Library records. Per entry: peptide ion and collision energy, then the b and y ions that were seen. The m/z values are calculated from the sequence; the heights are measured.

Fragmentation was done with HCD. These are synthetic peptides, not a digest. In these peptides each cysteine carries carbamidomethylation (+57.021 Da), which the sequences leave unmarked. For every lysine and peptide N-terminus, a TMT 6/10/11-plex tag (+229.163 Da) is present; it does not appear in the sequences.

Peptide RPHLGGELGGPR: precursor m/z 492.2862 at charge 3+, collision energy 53
<pre>
(175.119 833) y1+,
(193.639 95) b1++,
(272.172 238) y2+,
(310.695 428) b3++,
(329.193 357) y3+,
(367.237 95) b4++,
(386.215 595) y4+,
(386.271 285) b1+,
(395.748 333) b5++,
(424.259 452) b6++,
(483.324 166) b2+,
(488.780 999) b7++,
(499.299 642) y5+,
(545.322 95) b8++,
(620.383 143) b3+,
(685.363 190) y7+,
(742.384 880) y8+,
(847.510 71) b6+,
(855.468 404) y9+,
(976.553 71) b7+,
(1089.580 71) y11+
</pre>

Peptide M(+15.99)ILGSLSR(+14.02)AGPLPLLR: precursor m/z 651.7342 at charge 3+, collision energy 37
<pre>
(175.119 999) y1+,
(249.674 20) y4++,
(288.203 50) y2+,
(354.742 40) y6++,
(377.206 130) b1+,
(383.253 10) y7++,
(401.287 10) y3+,
(490.290 70) b2+,
(498.340 250) y4+,
(503.830 80) y9++,
(547.346 40) y10++,
(559.334 30) b8++,
(603.374 70) b3+,
(603.888 60) y11++,
(623.363 120) b10++,
(647.404 150) y12++,
(660.395 60) b4+,
(671.889 20) b11++,
(675.914 190) y13++,
(708.477 170) y6+,
(728.431 280) b12++,
(732.456 220) y14++,
(747.427 60) b5+,
(765.498 380) y7+,
(776.958 20) b13++,
(788.998 290) y15++,
(833.500 140) b14++,
(836.535 390) y8+,
(860.511 40) b6+,
(947.543 20) b7+
</pre>

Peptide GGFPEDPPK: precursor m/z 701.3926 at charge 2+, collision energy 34
<pre>
(287.192 30) b1+,
(344.213 70) b2+,
(376.276 390) y1+,
(473.328 130) y2+,
(491.282 230) b3+,
(570.381 999) y3+,
(685.408 10) y4+,
(717.377 50) b5+,
(832.404 619) b6+,
(911.504 30) y6+
</pre>